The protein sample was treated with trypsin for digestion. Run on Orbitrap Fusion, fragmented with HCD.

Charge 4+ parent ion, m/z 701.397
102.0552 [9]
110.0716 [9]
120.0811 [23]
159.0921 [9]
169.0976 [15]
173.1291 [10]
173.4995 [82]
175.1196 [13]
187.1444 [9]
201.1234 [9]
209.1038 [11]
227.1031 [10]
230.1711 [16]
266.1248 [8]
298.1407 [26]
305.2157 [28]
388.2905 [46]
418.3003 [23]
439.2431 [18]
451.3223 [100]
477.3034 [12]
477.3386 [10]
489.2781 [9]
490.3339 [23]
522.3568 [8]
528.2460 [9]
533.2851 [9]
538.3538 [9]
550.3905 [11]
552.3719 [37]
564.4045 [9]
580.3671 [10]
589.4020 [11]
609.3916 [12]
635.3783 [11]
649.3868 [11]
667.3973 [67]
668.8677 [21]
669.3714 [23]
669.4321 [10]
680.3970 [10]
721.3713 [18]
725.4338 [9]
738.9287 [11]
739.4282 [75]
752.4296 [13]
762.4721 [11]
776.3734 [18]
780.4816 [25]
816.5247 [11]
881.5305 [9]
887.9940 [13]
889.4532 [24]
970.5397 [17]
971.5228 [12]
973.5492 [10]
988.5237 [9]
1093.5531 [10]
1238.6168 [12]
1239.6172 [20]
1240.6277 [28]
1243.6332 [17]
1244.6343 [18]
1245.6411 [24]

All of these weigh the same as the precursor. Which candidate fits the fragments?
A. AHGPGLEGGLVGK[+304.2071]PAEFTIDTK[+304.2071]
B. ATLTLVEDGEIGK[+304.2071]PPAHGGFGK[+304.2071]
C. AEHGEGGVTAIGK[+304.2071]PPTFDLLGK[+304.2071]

Choose A, AHGPGLEGGLVGK[+304.2071]PAEFTIDTK[+304.2071]. b and y ions matched: 13 for A, 2 for B and 1 for C.

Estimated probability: 99%
Interpreted peaks:
102.06,Imm-E
110.07,Imm-H
120.08,Imm-F
209.10,b2
266.12,b3
298.14,int PAE
305.22,whole tag
451.32,y1
533.29,b6
552.37,y2
589.40,int VGK[+304.2071]
649.39,y3-H2O
667.40,y3
739.43,b13^2+
762.47,y4-H2O
776.37,b9
780.48,y4
881.53,y5
887.99,b16^2+
889.45,b10
988.52,b11